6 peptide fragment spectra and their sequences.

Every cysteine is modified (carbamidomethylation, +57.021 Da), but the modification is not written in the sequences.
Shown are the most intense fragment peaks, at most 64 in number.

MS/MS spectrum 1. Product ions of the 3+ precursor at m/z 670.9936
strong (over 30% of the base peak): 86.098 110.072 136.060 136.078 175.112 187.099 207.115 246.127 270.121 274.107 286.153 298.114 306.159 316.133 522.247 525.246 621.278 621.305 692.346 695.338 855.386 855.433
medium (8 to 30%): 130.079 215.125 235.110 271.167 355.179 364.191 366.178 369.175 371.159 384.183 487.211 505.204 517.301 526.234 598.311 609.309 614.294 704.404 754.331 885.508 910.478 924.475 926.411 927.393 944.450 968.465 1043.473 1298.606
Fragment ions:
- 306.159: y(2) +MR
- 621.305: y(5) +VSE
- 692.346: y(6) +A
- 855.386: y(7) +Y
- 1298.606: y(12)
- 316.133: b(2) +EW
- 614.294: b(5) +VQA
- 1043.473: b(10)
- 505.204: y(4)-NH3
- 298.114: b(2)-H2O
- 525.246: b(4)-H2O
- 526.234: b(4)-NH3
- 695.338: b(6)-H2O
- 968.465: b(9)-H2O
- 86.098: immonium L/I
- 136.078: immonium Y
Sequence: EWVQAVTDGGLYAVSEMR (fairly high, 90%)

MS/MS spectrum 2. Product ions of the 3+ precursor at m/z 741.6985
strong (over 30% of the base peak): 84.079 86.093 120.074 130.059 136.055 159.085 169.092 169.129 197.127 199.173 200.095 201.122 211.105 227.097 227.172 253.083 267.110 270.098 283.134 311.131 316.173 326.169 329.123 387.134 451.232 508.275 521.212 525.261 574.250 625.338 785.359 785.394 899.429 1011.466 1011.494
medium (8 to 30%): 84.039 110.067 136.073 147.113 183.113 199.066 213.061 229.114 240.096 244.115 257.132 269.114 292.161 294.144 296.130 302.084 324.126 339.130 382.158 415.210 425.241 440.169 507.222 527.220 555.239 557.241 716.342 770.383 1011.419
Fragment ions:
- 147.113: y(1) +K
- 625.338: y(5)
- 785.359: y(6) +C
- 1011.466: y(8) +PE
- 574.250: b(6)
- 240.096: b(3)-NH3
Sequence: AQGTSEPVEVTLPECPAFYK (fairly high, 90%)

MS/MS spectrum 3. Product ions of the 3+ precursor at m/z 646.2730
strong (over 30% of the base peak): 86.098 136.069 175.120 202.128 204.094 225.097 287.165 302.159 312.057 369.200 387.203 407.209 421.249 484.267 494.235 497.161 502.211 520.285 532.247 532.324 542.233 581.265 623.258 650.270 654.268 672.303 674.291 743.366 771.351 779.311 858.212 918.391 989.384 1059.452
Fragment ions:
- 175.120: y(1) +R
- 623.258: y(5)
- 225.097: b(2) +HS
- 771.351: b(7)
- 989.384: y(9)-CH4SO
- 407.209: b(4)-H2O
- 494.235: b(5)-H2O
- 654.268: b(6)-H2O
- 86.098: immonium L/I
Sequence: HSLSSCVIAEDDGDM(ox)ER (fairly high, 90%)

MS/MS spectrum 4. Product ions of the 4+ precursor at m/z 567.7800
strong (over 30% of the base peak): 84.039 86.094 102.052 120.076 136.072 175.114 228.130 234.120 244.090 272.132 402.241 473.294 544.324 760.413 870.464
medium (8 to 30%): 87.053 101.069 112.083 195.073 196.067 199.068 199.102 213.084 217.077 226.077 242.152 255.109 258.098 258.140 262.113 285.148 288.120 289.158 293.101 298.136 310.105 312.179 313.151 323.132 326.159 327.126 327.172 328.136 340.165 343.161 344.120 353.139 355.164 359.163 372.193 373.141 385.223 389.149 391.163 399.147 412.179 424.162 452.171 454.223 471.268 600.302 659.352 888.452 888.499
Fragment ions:
- 289.158: y(2) +NR
- 402.241: y(3) +I
- 473.294: y(4) +A
- 544.324: y(5) +A
- 659.352: y(6) +D
- 760.413: y(7) +T
- 888.452: y(8) +Q
- 372.193: b(4)
- 471.268: b(5) +V
- 600.302: b(6) +E
- 272.132: y(2)-NH3
- 385.223: y(3)-NH3
- 870.464: y(8)-H2O
- 355.164: b(4)-NH3
- 454.223: b(5)-NH3
- 288.120: internal TDA
- 343.161: internal NVE
- 391.163: internal ENF
- 86.094: immonium L/I
Sequence: SGLNVENYENFIQTDAAINR (fairly high, 90%)

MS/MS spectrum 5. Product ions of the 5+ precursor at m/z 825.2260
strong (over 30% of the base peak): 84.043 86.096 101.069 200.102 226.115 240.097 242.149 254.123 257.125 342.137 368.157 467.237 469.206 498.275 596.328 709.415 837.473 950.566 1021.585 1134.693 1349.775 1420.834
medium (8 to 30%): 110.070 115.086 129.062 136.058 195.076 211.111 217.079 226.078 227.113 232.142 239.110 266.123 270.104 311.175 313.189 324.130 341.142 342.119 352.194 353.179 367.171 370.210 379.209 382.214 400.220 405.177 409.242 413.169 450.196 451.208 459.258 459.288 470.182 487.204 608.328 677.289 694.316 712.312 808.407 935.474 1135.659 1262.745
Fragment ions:
- 232.142: y(2) +GR
- 596.328: y(5) +HQV
- 709.415: y(6) +L
- 837.473: y(7) +Q
- 950.566: y(8) +L
- 1021.585: y(9) +A
- 1134.693: y(10) +L
- 1262.745: y(11) +Q
- 1349.775: y(12) +S
- 1420.834: y(13) +A
- 200.102: b(2) +QA
- 712.312: b(7)
- 368.157: b(4)-H2O
- 469.206: b(5)-H2O
- 470.182: b(5)-NH3
- 694.316: b(7)-H2O
- 935.474: b(9)-H2O
- 313.189: internal AQL
- 370.210: internal QIQ
- 379.209: internal QLH
- 400.220: internal QLAS
- 413.169: internal PEDA
- 86.096: immonium L/I
- 110.070: immonium H
Sequence: QAADTPQIQQLQQQVEQNPEDAQLASQLALQLHQVGR (fairly high, 90%)

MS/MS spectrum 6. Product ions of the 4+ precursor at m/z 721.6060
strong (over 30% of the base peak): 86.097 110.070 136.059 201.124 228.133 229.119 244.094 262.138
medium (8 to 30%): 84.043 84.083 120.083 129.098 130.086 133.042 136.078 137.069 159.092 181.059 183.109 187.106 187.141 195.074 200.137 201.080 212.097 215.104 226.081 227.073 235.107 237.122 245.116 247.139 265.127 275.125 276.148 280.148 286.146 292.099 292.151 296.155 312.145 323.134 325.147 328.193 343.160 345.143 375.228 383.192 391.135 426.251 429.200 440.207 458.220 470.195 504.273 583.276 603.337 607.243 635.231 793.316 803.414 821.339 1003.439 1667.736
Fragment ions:
- 262.138: y(2) +DK
- 375.228: y(3) +I
- 504.273: y(4) +E
- 603.337: y(5) +V
- 803.414: y(7) +AE
- 458.220: b(4)
- 130.086: y(1)-NH3
- 245.116: y(2)-NH3
- 440.207: b(4)-H2O
- 187.141: a(2)
- 343.160: internal QDV
- 345.143: internal TQD
- 429.200: internal AEVE
- 86.097: immonium L/I
- 110.070: immonium H
- 133.042: immonium C(cam)
- 136.078: immonium Y
- 159.092: immonium W
Sequence: LTQDVLNIACEHHWVTYAEVEIDK (fairly high, 90%)

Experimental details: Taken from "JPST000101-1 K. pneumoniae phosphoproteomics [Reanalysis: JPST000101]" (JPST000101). The sample derives from Klebsiella pneumoniae. Bacterial proteins digested, phosphopeptides enriched, analysed by LC-MS/MS on a TripleTOF 5600. The peptides result from digestion with trypsin. Data were collected on TripleTOF 5600.